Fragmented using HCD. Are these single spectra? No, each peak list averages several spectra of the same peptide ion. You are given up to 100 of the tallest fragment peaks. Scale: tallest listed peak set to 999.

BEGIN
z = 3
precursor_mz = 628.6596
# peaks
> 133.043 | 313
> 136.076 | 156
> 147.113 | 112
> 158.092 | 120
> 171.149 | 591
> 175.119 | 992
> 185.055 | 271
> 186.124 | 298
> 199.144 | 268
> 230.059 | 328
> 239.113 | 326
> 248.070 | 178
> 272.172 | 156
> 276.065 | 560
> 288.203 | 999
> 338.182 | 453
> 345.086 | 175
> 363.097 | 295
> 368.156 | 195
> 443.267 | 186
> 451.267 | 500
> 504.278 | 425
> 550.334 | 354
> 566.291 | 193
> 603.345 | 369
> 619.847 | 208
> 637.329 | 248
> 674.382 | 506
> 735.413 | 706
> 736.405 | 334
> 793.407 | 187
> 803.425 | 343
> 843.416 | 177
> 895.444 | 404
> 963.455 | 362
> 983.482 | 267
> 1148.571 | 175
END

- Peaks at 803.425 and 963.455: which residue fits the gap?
  gap=160.030; residue=cysteine (C) with carbamidomethylation; residue mass=160.031

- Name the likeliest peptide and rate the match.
  1) VVTHEAVGKC[Carbamidomethyl]EAVSEIR | 99%

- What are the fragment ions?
  - imm. C(cam), 133.043
- y1-NH3, 158.092
- a2, 171.149
- y1, 175.119
- internal GK, 186.124
- b2, 199.144
- internal TH, 239.113
- y2, 288.203
- internal VTH, 338.182
- internal THE, 368.156
- y4, 504.278
- b5, 566.291
- y5, 603.345
- b6, 637.329
- y6, 674.382
- b7, 736.405
- y7, 803.425
- y15(2+), 843.416
- y8, 963.455
- y10, 1148.571

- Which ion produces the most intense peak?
  What appears at m/z 288.203 is y2, namely the last 2 residues (IR), charge 1+.

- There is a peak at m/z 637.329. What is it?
  Peak at m/z 637.329, assigned b6: the first 6 residues (VVTHEA), charge 1+.

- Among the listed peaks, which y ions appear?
  y1, y2, y4, y5, y6, y7, y8, y10 and y15.